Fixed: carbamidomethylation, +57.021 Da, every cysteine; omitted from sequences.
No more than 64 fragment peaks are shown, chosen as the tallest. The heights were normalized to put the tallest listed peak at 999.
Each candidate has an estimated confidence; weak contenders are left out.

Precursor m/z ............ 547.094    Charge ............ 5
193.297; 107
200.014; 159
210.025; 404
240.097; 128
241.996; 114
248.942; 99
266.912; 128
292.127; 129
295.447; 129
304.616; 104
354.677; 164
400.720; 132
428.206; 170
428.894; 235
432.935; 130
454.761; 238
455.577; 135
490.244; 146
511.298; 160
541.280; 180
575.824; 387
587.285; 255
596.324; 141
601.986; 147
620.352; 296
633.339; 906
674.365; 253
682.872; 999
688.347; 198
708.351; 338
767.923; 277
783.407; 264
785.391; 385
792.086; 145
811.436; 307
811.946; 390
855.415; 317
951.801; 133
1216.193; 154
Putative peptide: LAQHGLYQQASGIVDELHQQRALR
Posterior probability: 90%
Modified residues: none
Calculated mass: 2730.4314 Da
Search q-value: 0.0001
Neutral mass: 2730.434 Da
Residues the ladder does not order: L1-L6, Q8-A10, G12-I13, H18-R24
Fragment ions: 682.87 is y11^2+, 633.34 is y10^2+, 575.82 is y9^2+, 811.44 is y14^2+, 620.35 is b6, 767.92 is y13^2+, 783.41 is b7, 674.37 is y11-NH3^2+, 454.76 is y7^2+, 511.30 is y8^2+, 490.24 is b5-NH3, 455.58 is y11^3+, 292.13 is int(YQ)

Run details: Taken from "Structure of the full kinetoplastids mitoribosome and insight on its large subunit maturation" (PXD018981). Species in the dataset: Leishmania tarentolae and Trypanosoma cruzi cruzi. Cleaved with trypsin. Acquired on Q Exactive.